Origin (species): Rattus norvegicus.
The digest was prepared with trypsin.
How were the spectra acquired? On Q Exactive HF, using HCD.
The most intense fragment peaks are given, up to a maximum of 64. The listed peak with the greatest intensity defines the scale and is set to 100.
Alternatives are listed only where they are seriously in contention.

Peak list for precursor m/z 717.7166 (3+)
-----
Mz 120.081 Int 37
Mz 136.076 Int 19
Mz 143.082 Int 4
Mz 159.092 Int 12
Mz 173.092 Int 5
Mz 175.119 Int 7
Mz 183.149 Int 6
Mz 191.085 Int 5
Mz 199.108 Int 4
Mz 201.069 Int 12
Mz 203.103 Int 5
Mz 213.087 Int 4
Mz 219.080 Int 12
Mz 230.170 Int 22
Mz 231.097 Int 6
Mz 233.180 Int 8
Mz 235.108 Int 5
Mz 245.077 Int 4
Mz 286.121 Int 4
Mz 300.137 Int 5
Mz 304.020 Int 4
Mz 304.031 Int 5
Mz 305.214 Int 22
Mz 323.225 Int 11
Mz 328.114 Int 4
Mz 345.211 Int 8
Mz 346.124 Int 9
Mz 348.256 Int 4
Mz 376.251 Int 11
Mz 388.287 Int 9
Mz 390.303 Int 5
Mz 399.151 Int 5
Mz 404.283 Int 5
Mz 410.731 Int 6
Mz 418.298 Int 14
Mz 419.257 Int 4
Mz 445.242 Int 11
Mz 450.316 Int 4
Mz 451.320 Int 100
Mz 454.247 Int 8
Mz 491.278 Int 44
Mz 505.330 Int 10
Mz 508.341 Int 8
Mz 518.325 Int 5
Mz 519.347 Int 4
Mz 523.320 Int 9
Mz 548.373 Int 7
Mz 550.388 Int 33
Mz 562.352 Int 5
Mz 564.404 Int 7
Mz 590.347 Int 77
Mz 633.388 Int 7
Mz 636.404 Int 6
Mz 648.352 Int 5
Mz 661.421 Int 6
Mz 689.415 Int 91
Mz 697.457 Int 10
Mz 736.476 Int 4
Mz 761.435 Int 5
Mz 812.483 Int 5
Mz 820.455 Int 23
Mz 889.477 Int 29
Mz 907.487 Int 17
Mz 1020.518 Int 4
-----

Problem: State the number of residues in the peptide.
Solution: It contains 14 residues.

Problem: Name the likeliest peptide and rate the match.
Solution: (tmtpro)-ADVVMSMATEDFVK(tmtpro) (very strong)

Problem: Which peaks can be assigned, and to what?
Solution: 120.081 imm. F, 173.092 int(AT), 191.085 int(MS-CO), 201.069 int(MS-H2O), 203.103 int(TE-CO), 213.087 int(TE-H2O), 219.080 int(MS), 231.097 int(TE), 245.077 int(ED), 305.214 whole tag, 328.114 int(TED-H2O), 346.124 int(TED), 348.256 a1, 376.251 b1, 451.320 y1, 491.278 b2, 550.388 y2, 562.352 a3, 590.347 b3, 661.421 a4, 689.415 b4, 697.457 y3, 812.483 y4, 820.455 b5, 889.477 b6-H2O, 907.487 b6, 1020.518 b7-H2O

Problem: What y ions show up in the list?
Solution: y1, y2, y3 and y4.

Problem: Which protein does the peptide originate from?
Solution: Hydroxysteroid dehydrogenase-like protein 2 (Hsdl2, Q4V8F9), residues 471 to 484; the same sequence is also encoded elsewhere (other genes: 1).